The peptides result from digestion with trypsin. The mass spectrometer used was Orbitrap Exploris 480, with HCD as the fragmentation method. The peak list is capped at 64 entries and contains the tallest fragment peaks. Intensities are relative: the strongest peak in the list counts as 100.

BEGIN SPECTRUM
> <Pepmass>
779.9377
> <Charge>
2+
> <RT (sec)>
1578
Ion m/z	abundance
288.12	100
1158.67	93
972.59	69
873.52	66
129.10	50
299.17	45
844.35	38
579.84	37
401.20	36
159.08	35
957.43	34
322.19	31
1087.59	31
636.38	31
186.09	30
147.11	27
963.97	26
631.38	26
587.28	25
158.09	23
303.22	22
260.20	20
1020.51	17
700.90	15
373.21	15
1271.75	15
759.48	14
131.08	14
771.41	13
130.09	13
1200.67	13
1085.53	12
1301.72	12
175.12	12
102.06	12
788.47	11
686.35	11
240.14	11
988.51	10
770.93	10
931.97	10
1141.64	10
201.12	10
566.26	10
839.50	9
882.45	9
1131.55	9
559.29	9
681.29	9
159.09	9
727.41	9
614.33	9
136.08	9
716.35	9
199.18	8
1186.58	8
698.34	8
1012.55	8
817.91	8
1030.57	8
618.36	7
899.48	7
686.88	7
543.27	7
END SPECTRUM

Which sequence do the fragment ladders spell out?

The neutral mass is 1557.861 Da for the 2+ precursor at m/z 779.9377.

y series (read from the C-terminus; start 19.018, water plus a proton):
y1 147.11: +128.09 = K
y2 260.20: +113.09 = L/I
y ion 631.38: +371.18 = a stretch of undetermined residues
y ion 759.48: +128.10 = K
y ion 873.52: +114.04 = N
y ion 972.59: +99.07 = V
y ion 1158.67: +186.08 = W
y ion 1271.75: +113.08 = L/I
From: last y ion; to: whole peptide (MH+); difference: 287.12 = a gap (could be T + W, in either order)

From the N-terminus, the b series, with one proton (1.007) as its origin:
b2 159.08: +158.07 = a gap (could be A + S, or G + T, in either order)
b3 288.12: +129.04 = E
b4 401.20: +113.08 = L/I
b5 587.28: +186.08 = W
b6 686.35: +99.07 = V
b ion 1186.58: +500.23 = a stretch of undetermined residues
Gap from the last b ion to MH+ - H2O: 354.28 = a stretch of undetermined residues

Between the cleavages of b 1186.58 and y 631.38, by the precursor mass: 258.08 = tentatively E + E
Between the cleavages of b 1186.58 and y 260.20, by the precursor mass: 113.10 = L/I

Sequence with mass gaps: [158.07]ELWVNK[258.08]LLK. Each L may be isoleucine.

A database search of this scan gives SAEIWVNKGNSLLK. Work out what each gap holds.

158.07: SA, 158.069 by calculation
258.08: GNS, 258.096 by calculation
Total: 1557.851 Da calculated, 1557.861 Da from the precursor.

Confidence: high, 99%
Labelled peaks: 102.06 E immonium; 129.10 y1-H2O; 130.09 y1-NH3; 131.08 a2; 147.11 y1; 159.08 b2; 159.09 W immonium; 201.12 int. SL; 260.20 y2; 288.12 b3; 373.21 a4; 401.20 b4; 559.29 a5; 579.84 y10²⁺; 587.28 b5; 631.38 y6; 636.38 y11²⁺; 686.35 b6; 700.90 y12²⁺; 727.41 y13-H2O²⁺; 759.48 y7; 770.93 prec-H2O²⁺; 873.52 y8; 972.59 y9; 1141.64 y10-NH3; 1158.67 y10; 1186.58 b11; 1271.75 y11
Probably co-isolated: NAIIYEM[Oxidation]DATLGNQGLTVDKR (3+), giving 175.12 y1; 186.09 b2; 299.17 b3; 303.22 y2; 618.36 y5; 788.47 y7; 1030.57 y9; 1087.59 y10; 1200.67 y11; 1301.72 y12